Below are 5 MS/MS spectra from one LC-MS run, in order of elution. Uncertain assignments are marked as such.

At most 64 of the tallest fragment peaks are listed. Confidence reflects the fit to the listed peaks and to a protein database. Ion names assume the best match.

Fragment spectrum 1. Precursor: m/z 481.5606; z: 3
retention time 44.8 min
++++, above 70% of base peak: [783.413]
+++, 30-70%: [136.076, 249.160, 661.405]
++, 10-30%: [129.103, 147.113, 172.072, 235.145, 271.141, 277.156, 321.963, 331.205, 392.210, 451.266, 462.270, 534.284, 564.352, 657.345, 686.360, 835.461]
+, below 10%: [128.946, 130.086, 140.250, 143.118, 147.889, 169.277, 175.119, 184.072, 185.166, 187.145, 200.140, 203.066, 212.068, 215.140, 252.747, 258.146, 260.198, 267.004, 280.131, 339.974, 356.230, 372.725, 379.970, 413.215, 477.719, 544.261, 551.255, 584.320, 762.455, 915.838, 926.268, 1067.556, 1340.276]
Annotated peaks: y1 = 147.113; y3 = 413.215; y4 = 544.261; y5 = 657.345; y7^2+ = 477.719; y8^2+ = 551.255; y1-H2O = 129.103; y1-NH3 = 130.086; y2-H2O = 258.146; b2-NH3 = 212.068
Candidates, best first:
1. NNIFC(+57.02)HIMHEK - 90%

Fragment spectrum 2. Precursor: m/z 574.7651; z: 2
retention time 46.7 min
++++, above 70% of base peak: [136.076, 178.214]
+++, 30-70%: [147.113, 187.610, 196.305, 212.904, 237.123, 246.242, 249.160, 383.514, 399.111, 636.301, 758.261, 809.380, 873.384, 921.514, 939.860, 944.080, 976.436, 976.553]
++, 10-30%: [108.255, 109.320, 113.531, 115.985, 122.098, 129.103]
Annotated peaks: no assignments
Candidates, best first: no peptide assigned

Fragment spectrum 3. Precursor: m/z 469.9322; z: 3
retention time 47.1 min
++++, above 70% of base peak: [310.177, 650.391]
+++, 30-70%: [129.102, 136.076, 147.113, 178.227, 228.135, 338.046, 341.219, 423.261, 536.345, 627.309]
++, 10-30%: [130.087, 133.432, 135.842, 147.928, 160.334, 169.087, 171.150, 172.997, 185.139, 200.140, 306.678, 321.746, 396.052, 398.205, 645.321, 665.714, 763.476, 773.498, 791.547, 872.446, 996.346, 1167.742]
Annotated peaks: y1 = 147.113; y2 = 310.177; y3 = 423.261; y4 = 536.345; y5 = 650.391; y6 = 763.476; b6 = 645.321; b8 = 872.446; y1-H2O = 129.102; y1-NH3 = 130.087; b4-H2O = 398.205; b6-H2O = 627.309; IN-CO internal = 200.140; IN internal = 228.135; INL internal = 341.219; imm. Y = 136.076
Candidates, best first:
1. EKGTQTINLLYK - 99%

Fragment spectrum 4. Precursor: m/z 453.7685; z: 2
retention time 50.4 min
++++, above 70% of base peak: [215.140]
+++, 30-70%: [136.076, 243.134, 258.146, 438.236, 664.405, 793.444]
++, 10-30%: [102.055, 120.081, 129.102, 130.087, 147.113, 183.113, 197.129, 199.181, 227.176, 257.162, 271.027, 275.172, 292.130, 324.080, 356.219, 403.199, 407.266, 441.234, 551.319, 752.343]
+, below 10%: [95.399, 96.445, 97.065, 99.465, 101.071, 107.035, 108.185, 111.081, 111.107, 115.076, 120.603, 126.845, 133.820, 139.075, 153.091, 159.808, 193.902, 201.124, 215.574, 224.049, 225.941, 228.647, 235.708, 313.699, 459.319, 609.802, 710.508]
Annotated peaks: y1 = 147.113; y2 = 275.172; y3 = 438.236; y4 = 551.319; y5 = 664.405; y6 = 793.444; b2 = 243.134; b3 = 356.219; y1-H2O = 129.102; y1-NH3 = 130.087; y2-H2O = 257.162; y2-NH3 = 258.146; a2 = 215.140; LL-CO internal = 199.181; LL internal = 227.176; YQ internal = 292.130; imm. Q = 101.071; imm. E = 102.055; imm. Y = 136.076
Candidates, best first:
1. LELLYQK - 98%

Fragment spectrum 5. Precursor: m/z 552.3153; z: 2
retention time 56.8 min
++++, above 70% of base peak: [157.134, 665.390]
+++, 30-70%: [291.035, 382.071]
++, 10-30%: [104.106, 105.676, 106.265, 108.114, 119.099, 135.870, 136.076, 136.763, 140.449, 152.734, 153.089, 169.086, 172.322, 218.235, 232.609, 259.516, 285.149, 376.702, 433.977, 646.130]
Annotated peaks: no assignments
Candidates, best first: unknown

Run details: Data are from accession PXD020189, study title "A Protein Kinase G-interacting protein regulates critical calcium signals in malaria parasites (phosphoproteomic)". The biological material was derived from Plasmodium berghei ANKA. The sample: strain: ANKA. The protease used was trypsin. Source instrument: Orbitrap Fusion Lumos.